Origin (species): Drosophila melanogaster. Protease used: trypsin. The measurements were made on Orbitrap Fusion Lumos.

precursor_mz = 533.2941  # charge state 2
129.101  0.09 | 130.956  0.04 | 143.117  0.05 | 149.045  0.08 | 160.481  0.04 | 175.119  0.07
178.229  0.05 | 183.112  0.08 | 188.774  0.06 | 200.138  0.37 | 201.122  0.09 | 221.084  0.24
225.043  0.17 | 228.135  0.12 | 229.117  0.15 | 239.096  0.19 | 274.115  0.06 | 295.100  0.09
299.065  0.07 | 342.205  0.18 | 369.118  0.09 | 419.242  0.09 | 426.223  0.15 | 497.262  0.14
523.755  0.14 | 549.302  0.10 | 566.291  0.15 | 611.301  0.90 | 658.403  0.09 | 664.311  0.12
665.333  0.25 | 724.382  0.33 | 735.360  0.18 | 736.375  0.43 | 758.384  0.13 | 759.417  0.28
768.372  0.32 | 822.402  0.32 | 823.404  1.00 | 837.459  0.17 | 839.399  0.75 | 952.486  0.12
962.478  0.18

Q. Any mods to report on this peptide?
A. No, none to report.

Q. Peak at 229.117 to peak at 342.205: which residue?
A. The step is 113.088; leucine or isoleucine (L/I) has residue mass 113.084 and matches it.

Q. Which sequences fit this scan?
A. LDLINAGGHR
Assignment confidence: firm

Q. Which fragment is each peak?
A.
y1	175.119
a2	201.122
b2	229.117
b3	342.205
y8²⁺	419.242
y4	426.223
y5	497.262
y6	611.301
y7	724.382
y8	837.459
y9	952.486

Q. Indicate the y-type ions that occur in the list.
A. y1, y4, y5, y6, y7, y8 and y9.

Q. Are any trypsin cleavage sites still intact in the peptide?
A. No.

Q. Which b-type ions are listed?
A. b2 and b3.